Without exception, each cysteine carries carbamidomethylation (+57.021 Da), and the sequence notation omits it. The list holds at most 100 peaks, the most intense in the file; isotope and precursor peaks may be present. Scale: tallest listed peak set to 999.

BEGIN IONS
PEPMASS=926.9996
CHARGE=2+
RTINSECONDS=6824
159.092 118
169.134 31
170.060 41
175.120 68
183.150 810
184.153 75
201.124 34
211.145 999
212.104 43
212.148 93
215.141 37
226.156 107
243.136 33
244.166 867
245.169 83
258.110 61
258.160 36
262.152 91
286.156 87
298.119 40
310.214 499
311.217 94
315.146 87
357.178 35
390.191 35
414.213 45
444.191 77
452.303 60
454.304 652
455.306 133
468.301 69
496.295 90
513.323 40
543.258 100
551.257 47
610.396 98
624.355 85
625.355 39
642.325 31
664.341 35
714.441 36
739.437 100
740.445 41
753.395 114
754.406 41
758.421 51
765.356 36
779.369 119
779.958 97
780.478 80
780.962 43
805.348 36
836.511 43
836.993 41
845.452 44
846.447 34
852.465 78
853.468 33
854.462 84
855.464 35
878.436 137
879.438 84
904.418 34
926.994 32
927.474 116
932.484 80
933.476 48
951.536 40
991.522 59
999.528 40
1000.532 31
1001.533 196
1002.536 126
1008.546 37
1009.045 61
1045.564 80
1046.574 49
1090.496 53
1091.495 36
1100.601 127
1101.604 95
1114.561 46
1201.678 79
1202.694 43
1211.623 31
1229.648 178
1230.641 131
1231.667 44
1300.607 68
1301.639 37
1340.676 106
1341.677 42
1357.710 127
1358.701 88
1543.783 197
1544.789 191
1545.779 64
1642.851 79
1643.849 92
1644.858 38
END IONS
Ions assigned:
| m/z | ion |
|---|---|
| 244.166 | y2 |
| 454.304 | y4 |
| 610.396 | y6 |
| 739.437 | y7 |
| 854.462 | y8 |
| 1001.533 | y9 |
| 1100.601 | y10 |
| 1229.648 | y11 |
| 1357.710 | y12 |
| 1543.783 | y13 |
| 1642.851 | y14 |
| 211.145 | b2 |
| 310.214 | b3 |
| 496.295 | b4 |
| 624.355 | b5 |
| 753.395 | b6 |
| 852.465 | b7 |
| 999.528 | b8 |
| 1114.561 | b9 |
| 226.156 | y2-H2O |
| 1211.623 | y11-H2O |
| 1340.676 | y12-NH3 |
| 183.150 | a2 |
| 468.301 | a4 |
| 926.994 | p^2 |
| 258.110 | internal QE |
| 258.160 | internal VW-CO |
| 286.156 | internal VW |
| 315.146 | internal WQ |
| 357.178 | internal QEV |
| 414.213 | internal VWQ |
| 444.191 | internal WQE |
| 543.258 | internal VWQE |
| 159.092 | immonium W |
| 184.153 | a2 isotope |
| 212.148 | b2 isotope |
| 245.169 | y2 isotope |
| 311.217 | b3 isotope |
| 455.306 | y4 isotope |
| 625.355 | b5 isotope |
| 740.445 | y7 isotope |
| 853.468 | b7 isotope |
| 855.464 | y8 isotope |
| 1000.532 | b8 isotope |
| 1002.536 | y9 isotope |
| 1101.604 | y10 isotope |
| 1230.641 | y11 isotope |
| 1341.677 | y12-NH3 isotope |
| 1544.789 | y13 isotope |
| 1545.779 | y13 2nd isotope |
| 1643.849 | y14 isotope |
| 1644.858 | y14 2nd isotope |
Candidates, best first: {"PIVWQEVFDEGVPLPK": "firm"}
Formula: C89H133N19O24; Measured neutral mass: 1851.985 Da

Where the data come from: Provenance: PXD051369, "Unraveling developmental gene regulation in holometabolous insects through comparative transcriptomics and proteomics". Origin (species): Bombyx mori. Sample details: material: whole animal; time: pupa, day 3 post-pupation; stage: pupa. Protein digestion was performed with trypsin. Acquisition details: instrument Orbitrap Exploris 480, fragmentation HCD.